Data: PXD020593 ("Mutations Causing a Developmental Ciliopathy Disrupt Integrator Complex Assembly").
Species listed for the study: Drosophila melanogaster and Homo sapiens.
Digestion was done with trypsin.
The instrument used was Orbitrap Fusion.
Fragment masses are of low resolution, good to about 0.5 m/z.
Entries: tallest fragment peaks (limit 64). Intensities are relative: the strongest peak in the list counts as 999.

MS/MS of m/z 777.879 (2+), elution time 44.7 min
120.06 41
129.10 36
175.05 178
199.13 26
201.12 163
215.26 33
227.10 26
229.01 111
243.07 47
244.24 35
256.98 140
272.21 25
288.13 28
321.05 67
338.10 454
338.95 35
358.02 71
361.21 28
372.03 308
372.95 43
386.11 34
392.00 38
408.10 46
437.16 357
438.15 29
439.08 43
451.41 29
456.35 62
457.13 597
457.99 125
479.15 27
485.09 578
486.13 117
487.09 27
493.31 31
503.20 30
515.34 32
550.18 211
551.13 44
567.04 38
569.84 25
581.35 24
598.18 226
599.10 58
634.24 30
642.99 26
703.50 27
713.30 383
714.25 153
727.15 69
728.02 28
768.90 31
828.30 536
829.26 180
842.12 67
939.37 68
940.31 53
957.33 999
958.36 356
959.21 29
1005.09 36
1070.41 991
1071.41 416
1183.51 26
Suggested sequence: C[+39.9949]LDILEDYLVYR (fair)
Assigned peaks: {"y1": 175.05, "y2": 338.10, "y3": 437.16, "y4": 550.18, "y5": 713.30, "y6": 828.30, "y7": 957.33, "y7²⁺": 479.15, "y8": 1070.41, "y9": 1183.51, "b2": 256.98, "b3": 372.03, "b4": 485.09, "b5": 598.18, "b6": 727.15, "b7": 842.12, "y2-NH3": 321.05, "y7-H2O": 939.37, "a2": 229.01, "a4": 457.13, "parent-H2O²⁺": 768.90, "b3+i": 372.95, "y3+i": 438.15, "b4+i": 486.13, "y4+i": 551.13, "b5+i": 599.10, "y5+i": 714.25, "b6+i": 728.02, "y6+i": 829.26, "y7+i": 958.36, "y8+i": 1071.41}